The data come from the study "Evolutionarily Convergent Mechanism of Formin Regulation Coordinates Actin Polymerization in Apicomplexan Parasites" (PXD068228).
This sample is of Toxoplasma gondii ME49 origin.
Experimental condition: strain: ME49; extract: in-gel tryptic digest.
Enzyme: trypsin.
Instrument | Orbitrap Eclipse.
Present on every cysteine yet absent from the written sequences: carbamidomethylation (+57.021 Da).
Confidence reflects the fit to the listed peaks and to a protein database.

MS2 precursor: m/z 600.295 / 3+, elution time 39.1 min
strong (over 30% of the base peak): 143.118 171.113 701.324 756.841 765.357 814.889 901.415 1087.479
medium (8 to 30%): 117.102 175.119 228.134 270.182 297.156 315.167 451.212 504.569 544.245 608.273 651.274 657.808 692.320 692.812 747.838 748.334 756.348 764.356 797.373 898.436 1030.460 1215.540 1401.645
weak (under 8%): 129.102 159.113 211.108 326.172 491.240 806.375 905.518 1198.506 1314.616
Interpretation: AVVQSVQGEHLCNAMR
Assignment confidence: 99%
PTMs: only the fixed ones | Molecular formula: C73H123N25O24S2 | Protein's organism: Toxoplasma gondii | Residues whose order the peaks leave open: A1-V2, N13-M15
Peak identities:
701.324: y12^2
756.841: y13-17^2
143.118: a2
1087.479: y9
171.113: b2
814.889: y14^2
901.415: y7
765.357: y13^2
651.274: y5
764.356: y6
756.348: y13-18^2
657.808: y11^2
1215.540: y10
228.134: int(VQ)
608.273: y10^2
544.245: y9^2
1401.645: y12
315.167: int(VQS)
451.212: y7^2
175.119: y1
297.156: int(VQS-18)
692.320: y12-18^2
692.812: y12-17^2
1030.460: y8
270.182: b3
806.375: y14-17^2
491.240: y4
1198.506: y10-17
1314.616: y11